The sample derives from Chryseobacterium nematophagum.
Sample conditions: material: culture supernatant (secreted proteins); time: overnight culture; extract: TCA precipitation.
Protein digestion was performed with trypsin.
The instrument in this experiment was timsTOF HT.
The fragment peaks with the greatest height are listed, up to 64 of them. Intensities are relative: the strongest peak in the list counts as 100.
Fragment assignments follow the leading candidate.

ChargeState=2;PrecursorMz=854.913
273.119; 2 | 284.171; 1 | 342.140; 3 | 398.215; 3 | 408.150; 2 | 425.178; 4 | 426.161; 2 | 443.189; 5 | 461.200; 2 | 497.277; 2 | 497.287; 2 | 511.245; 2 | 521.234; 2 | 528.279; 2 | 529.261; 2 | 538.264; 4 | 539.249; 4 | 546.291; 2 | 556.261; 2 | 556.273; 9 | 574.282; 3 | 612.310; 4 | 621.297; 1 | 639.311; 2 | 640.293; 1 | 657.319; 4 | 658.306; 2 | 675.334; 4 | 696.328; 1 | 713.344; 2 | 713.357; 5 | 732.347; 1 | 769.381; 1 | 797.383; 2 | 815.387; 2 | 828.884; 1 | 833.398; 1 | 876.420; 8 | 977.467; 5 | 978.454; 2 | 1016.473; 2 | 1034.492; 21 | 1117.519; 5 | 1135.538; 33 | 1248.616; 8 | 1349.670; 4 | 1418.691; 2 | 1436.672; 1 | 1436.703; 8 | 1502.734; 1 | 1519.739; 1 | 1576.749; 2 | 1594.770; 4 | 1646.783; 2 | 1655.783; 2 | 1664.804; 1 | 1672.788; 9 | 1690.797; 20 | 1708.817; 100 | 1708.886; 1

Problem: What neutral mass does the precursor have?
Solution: It is 1707.811 Da, since (m/z − 1.00728) × 2 gives that value.

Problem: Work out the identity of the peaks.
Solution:
ion	m/z
b3	273.12
y2	284.17
b4-H2O	342.14
y3	398.22
b5-H2O	443.19
b5	461.20
y4	497.29
a6	546.29
b6-H2O	556.27
b6	574.28
y5	612.31
b7-H2O	657.32
b7-NH3	658.31
b7	675.33
y6-NH3	696.33
y6	713.36
b8	732.35
y14++	769.38
b9-H2O	815.39
b9	833.40
y7	876.42
y8	977.47
b10-H2O	978.45
y9-H2O	1016.47
y9	1034.49
y10-H2O	1117.52
y10	1135.54
y11	1248.62
y12	1349.67
y13-H2O	1418.69
y13	1436.70
y14-H2O	1519.74
y15-H2O	1576.75
y15	1594.77
prec	1708.82

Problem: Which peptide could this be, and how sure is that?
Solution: NGTSTITGTYTDVNHK (almost certain, 99%)